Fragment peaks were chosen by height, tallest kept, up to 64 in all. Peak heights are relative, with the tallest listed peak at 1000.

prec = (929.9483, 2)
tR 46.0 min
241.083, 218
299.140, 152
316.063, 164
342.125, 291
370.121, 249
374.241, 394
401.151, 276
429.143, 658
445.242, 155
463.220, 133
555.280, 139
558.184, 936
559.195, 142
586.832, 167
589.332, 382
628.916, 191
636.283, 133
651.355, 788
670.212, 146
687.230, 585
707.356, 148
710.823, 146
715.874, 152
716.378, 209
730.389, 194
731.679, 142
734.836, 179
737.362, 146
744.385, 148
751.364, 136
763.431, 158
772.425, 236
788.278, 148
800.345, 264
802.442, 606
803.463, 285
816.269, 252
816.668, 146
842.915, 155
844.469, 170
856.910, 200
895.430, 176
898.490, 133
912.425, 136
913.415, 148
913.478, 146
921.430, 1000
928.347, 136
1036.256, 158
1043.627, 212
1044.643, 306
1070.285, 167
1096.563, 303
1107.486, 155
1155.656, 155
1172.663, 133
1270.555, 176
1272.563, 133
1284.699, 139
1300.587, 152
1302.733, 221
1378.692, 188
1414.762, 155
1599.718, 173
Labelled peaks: 374.24 [y3], 589.33 [y5], 802.44 [y7], 1043.63 [y9], 1172.66 [y10], 586.83 [y10^2+], 651.36 [y11^2+], 715.87 [y12^2+], 772.43 [y13^2+], 316.06 [b3], 429.14 [b4], 558.18 [b5], 687.23 [b6], 816.27 [b7], 1270.56 [b11], 1599.72 [b14], 800.35 [b14^2+], 856.91 [b15^2+], 1155.66 [y10-17], 1284.70 [y11-17], 707.36 [y12-17^2+], 401.15 [a4], 788.28 [a7], 921.43 [parent-17^2+], 716.38 [y12^2+ 13C]
ID: C(pyrocam)GDLEEELKNVTNNLK
Probability: 0.70
Lower-ranked matches: none of these [0.30]
Neutral mass: 1857.882 Da

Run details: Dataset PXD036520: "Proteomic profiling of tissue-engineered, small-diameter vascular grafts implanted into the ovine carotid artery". Sampled organism(s): Ovis aries. Protease used: trypsin. Acquisition instrument: timsTOF Pro.